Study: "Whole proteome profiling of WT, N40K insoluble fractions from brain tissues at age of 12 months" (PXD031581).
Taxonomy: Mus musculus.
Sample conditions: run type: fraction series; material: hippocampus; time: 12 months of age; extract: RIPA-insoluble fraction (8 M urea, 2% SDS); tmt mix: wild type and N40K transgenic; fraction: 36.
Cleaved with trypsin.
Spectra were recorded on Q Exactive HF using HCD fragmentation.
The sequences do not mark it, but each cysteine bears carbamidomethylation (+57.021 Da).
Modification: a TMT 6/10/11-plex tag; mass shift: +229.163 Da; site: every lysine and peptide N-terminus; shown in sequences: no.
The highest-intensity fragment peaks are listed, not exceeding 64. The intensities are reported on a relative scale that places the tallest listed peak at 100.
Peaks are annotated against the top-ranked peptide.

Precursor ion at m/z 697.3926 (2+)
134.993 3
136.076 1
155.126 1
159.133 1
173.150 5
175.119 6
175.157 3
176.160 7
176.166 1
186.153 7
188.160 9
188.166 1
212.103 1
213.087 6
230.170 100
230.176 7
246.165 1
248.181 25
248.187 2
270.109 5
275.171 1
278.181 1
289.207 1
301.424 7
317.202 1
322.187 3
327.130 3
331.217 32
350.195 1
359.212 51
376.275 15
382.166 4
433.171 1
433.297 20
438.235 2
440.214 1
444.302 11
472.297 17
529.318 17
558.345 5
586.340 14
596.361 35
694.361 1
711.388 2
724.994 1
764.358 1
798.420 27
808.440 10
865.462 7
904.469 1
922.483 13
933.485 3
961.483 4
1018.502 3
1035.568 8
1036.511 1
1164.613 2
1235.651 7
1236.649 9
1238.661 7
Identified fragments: [(376.275, "y1"), (433.297, "y2"), (596.361, "y3"), (711.388, "y4"), (808.440, "y5"), (865.462, "y6"), (922.483, "y7"), (1035.568, "y8"), (359.212, "b1"), (472.297, "b2"), (529.318, "b3"), (586.340, "b4"), (798.420, "b6"), (961.483, "b7"), (1018.502, "b8"), (694.361, "y4-NH3"), (904.469, "y7-H2O"), (331.217, "a1"), (444.302, "a2"), (558.345, "a4"), (933.485, "a7"), (212.103, "int. GGP"), (213.087, "int. PD"), (270.109, "int. GPD"), (327.130, "int. GGPD"), (433.171, "int. GPDY"), (136.076, "immonium Y"), (230.170, "whole tag")]
Possible identities:
1) ELGGPDYGK, 0.99
Formula: C57[13C]8H102N12[15N]2O19
Theoretical neutral mass: 1392.7655 Da
Explained intensity: 76%
Cleavages seen: 8 of 8
Measured neutral mass: 1392.771 Da